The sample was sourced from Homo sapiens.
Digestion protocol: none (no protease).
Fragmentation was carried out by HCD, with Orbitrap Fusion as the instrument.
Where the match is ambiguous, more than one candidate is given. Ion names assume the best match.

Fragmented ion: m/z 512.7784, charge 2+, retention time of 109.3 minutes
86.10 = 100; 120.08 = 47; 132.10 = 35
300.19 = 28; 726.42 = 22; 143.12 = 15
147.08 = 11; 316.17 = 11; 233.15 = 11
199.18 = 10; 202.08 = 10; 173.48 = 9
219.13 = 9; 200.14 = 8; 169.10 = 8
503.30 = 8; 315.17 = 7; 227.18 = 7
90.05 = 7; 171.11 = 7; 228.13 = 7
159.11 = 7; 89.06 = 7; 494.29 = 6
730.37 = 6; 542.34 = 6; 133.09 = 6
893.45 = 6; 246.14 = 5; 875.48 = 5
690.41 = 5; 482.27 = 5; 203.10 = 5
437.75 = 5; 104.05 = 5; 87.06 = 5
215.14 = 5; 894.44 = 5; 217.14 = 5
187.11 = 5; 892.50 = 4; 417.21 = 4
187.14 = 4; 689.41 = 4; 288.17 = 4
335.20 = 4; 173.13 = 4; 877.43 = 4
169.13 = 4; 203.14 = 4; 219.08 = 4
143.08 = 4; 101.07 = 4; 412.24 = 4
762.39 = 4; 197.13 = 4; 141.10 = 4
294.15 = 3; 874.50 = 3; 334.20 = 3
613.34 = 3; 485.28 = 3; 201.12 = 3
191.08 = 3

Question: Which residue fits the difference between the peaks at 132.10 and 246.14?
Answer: The gap amounts to 114.04; the matching residue is asparagine (N) at residue mass 114.04.

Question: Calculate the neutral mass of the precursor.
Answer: Using (m/z − 1.00728) × 2, the mass is 1023.542 Da.

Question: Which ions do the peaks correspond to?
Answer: 132.10 = y1, 246.14 = y2, 171.11 = b2, 485.28 = b5, 893.45 = b8, 228.13 = y2-H2O, 762.39 = b7-NH3, 143.12 = a2, 315.17 = internal LNS, 86.10 = immonium L/I, 87.06 = immonium N, 120.08 = immonium F

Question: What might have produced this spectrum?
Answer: AVLNSFFNL
P(correct): 0.90

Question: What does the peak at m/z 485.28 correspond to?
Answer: m/z 485.28 is due to b5, that is, the first 5 residues (AVLNS), charge 1+.